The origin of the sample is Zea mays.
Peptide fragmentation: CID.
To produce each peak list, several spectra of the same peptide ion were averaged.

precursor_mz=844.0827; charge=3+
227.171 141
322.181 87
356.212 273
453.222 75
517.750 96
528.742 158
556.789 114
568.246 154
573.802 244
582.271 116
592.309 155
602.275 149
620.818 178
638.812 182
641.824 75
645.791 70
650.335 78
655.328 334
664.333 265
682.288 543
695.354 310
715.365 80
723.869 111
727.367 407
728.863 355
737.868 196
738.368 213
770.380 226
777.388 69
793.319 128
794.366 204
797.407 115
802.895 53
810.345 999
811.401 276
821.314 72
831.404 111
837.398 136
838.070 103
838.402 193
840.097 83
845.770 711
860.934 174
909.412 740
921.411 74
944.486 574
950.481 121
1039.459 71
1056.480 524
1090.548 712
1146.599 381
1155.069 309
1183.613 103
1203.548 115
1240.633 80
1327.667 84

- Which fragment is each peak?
  int. LL 227.171; y(2) 322.181; y(3) 453.222; y(8) 2+ 528.742; b(10) 2+ 556.789; y(4) 568.246; b(11) 2+ 592.309; y(9) 2+ 602.275; b(12) 2+ 620.818; y(10) 2+ 645.791; b(13)-H2O 2+ 655.328; b(13) 2+ 664.333; y(5) 682.288; b(14)-H2O 2+ 728.863; b(14) 2+ 737.868; b(14) 2+ M+1 738.368; y(6)-NH3 793.319; b(15)-NH3 2+ 802.895; y(6) 810.345; b(15) 2+ 811.401; b(7) 831.404; p-H2O 3+ 838.070; p-NH3 3+ 838.402; b(16) 2+ 860.934; y(7) 909.412; b(8) 944.486; y(8)-NH3 1039.459; y(8) 1056.480; b(11) 1183.613; y(9) 1203.548; b(12) 1240.633; b(13) 1327.667

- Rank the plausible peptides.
  - FSQAFHLLPAAGSFFVQNDMFR - secure

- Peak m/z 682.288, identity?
  The peak at m/z 682.288 belongs to y(5), i.e. the last 5 residues (NDMFR), charge 1+.

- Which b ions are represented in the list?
  b7, b8, b10, b11, b12, b13, b14, b15 and b16.

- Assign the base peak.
  The ion observed at m/z 810.345 is y(6). It represents the last 6 residues (QNDMFR), charge 1+.